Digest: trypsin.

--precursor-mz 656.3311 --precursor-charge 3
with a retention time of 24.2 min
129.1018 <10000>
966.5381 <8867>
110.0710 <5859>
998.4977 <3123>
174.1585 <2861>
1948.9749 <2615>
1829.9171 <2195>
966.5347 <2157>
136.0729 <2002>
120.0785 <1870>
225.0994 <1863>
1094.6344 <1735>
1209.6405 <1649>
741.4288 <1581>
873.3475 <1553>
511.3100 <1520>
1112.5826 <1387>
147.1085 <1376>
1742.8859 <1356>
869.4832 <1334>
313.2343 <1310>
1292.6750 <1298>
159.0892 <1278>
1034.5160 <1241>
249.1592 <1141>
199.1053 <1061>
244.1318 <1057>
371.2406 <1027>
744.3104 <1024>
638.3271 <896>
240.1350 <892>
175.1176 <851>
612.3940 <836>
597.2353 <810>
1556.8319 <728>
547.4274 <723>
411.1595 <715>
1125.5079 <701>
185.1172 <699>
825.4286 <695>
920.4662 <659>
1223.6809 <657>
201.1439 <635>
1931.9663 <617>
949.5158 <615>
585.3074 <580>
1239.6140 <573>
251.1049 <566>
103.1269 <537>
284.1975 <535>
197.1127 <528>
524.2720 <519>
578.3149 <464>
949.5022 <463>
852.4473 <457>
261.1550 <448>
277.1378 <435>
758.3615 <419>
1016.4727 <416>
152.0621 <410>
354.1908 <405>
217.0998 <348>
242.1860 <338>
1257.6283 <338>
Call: HSGEWFEKPQEQLPVR [confident, 99%]
Formula: C89H131N25O26
Precursor mass error: +0.9 ppm
Explained intensity: 42%
Bond coverage: 12 of 15
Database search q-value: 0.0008
Measured neutral mass: 1965.971 Da
Specificity: one end was not made by the enzyme
Annotated peaks:
ion	m/z
y1 +R	175.12
y3 +PV	371.24
y5 +QL	612.39
y6 +E	741.43
y7 +Q	869.48
y8 +P	966.54
y9 +K	1094.63
y10 +E	1223.68
y12 +WF	1556.83
y14 +GE	1742.89
y15 +S	1829.92
b2 +HS	225.10
b4 +GE	411.16
b5 +W	597.24
b6 +F	744.31
b7 +E	873.35
y7-NH3	852.45
y8-NH3	949.52
Imm-H	110.07
Imm-F	120.08
Imm-W	159.09